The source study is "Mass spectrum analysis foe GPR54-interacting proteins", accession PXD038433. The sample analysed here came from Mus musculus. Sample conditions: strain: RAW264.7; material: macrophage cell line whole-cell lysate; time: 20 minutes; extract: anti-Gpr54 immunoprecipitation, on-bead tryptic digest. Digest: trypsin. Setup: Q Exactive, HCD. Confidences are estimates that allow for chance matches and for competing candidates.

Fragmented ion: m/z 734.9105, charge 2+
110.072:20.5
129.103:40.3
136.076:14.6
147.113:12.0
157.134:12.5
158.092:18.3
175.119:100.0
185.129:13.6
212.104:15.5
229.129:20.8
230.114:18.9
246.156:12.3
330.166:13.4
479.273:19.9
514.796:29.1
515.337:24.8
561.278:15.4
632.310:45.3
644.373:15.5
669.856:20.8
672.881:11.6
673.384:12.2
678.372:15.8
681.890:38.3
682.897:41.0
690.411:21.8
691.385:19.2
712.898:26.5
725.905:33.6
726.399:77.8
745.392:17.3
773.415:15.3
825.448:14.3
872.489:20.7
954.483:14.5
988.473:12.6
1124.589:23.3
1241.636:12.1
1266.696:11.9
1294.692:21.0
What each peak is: 175.12 [y1 +R]; 246.16 [y2 +A]; 515.34 [y5 +AVV]; 644.37 [y6 +E]; 773.42 [y7 +E]; 872.49 [y8 +V]; 514.80 [y9^2+ +R]; 678.37 [y12^2+ +PTE]; 825.45 [b7]; 954.48 [b8 +E]; 1124.59 [b10 +AV]; 1294.69 [b12 +VA]; 158.09 [y1-17]; 229.13 [y2-17]; 1241.64 [y11-17]; 669.86 [y12-17^2+]; 725.91 [p-18^2+]; 726.40 [p-17^2+]
Top candidate: LPTERVEEAVVAR
Certainty: 99%
Close rivals: none close
Mass error: +1.3 ppm | Bonds covered: 9 of 12 | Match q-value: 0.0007 | Source protein: Ribosome biogenesis regulatory protein homolog (Rrs1, Q9CYH6) | Species: Mus musculus | Stretches of unproven order: P2-E4, A9-V10